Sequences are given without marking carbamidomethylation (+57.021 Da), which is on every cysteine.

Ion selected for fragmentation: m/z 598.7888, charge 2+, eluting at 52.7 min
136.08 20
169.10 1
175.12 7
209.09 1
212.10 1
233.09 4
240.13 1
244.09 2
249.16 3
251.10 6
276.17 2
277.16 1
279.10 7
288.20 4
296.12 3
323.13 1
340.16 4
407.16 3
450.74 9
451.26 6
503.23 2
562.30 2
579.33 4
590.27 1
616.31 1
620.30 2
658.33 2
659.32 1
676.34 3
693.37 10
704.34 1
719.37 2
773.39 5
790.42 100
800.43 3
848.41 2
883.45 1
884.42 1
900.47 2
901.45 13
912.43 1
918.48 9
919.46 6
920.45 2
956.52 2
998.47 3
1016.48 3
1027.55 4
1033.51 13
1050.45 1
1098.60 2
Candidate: YDQPNQYLR
Certainty: almost certain, 99%
Alternatives: none
Mods: none
Molecular formula: C53H77N15O17
Calculated monoisotopic mass: 1195.5622 Da
Mass error: +0.7 ppm
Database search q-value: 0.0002
Residues whose order the peaks leave open: Q6-Y7
Assignments:
imm Y: 136.08
y1: 175.12
internal PN: 212.10
internal DQ: 244.09
internal YL-CO: 249.16
a2: 251.10
internal YL: 277.16
b2: 279.10
y2: 288.20
internal QPN: 340.16
b3: 407.16
internal PNQY: 503.23
y4-NH3: 562.30
y4: 579.33
precursor-NH3²⁺: 590.27
internal PNQYL: 616.31
y5-NH3: 676.34
y5: 693.37
y6-NH3: 773.39
y6: 790.42
y7-NH3: 901.45
y7: 918.48
y8-NH3: 1016.48
y8: 1033.51

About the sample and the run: Experimental condition: organism: Cuerna striata; material: spermatostyles (pooled from several males); extract: SDS-PAGE gel slice, in-gel tryptic digest; fraction: gel slice 3. Protease for the digest: trypsin. Measurements were performed with Orbitrap Fusion Lumos as the instrument.